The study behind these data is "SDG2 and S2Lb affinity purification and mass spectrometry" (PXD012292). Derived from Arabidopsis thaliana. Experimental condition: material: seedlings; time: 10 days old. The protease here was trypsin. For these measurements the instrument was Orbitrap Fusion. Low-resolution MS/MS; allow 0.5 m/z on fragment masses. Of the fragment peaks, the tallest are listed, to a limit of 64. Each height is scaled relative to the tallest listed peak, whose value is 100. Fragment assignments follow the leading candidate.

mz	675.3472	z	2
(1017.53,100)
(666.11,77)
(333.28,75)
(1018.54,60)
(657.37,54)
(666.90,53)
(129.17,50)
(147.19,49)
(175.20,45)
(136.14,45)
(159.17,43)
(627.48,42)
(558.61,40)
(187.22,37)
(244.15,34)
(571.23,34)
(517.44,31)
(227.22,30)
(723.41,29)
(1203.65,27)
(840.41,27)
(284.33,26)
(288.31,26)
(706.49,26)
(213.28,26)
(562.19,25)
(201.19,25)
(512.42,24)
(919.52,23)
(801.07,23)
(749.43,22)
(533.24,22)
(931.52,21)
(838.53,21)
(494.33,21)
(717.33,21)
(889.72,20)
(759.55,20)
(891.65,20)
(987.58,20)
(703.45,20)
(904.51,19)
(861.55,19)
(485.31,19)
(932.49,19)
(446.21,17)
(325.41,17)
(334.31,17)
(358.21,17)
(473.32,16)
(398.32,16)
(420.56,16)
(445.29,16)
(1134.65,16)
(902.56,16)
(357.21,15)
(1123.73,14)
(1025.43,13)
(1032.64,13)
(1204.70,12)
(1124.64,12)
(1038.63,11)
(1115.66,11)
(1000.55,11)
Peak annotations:
m/z 147.19: y1
m/z 333.28: y2
m/z 723.41: y6
m/z 838.53: y7
m/z 512.42: b4
m/z 627.48: b5
m/z 902.56: b8
m/z 1017.53: b9
m/z 1203.65: b10
m/z 129.17: y1-H2O
m/z 494.33: b4-H2O
m/z 1000.55: b9-NH3
m/z 666.11: precursor-H2O++
m/z 159.17: immonium W
m/z 1018.54: b9 iso1
m/z 1204.70: b10 iso1
Shortlist:
  IRLEDAGFDWK (fairly high, 95%)
Modified residues: none
Error: +1.7 ppm
Matched intensity: 37%
Cleavages seen: 5 of 10
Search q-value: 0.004
Neutral mass: 1348.680 Da
Residues the ladder does not order: I1-E4, A6-F8